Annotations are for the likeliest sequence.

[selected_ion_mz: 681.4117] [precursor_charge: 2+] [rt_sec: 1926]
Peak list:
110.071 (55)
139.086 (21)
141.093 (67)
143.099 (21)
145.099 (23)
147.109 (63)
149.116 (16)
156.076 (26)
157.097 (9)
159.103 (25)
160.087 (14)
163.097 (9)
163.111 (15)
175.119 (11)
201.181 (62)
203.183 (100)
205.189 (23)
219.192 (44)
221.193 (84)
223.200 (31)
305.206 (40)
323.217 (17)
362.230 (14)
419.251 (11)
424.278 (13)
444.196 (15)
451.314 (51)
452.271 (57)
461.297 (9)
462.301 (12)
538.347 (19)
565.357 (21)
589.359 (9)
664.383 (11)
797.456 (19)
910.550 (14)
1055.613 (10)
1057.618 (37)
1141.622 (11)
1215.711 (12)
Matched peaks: 424.28 (a1); 451.31 (y1); 452.27 (b1); 538.35 (y2); 565.36 (b2); 797.46 (y5); 910.55 (y6)
Top candidate: [iTRAQ8plex]-FISTASK[iTRAQ8plex] (0.75) / something unlisted (0.25)
Precursor neutral mass: 1360.809 Da

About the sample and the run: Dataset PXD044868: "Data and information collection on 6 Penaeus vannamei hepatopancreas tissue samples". Sample origin: Penaeus vannamei. Sample details: material: hepatopancreas; treatment: white spot syndrome virus infection; time: 12 h post infection. Enzymatic digestion was performed using trypsin. The experiment used Q Exactive HF as its mass spectrometer.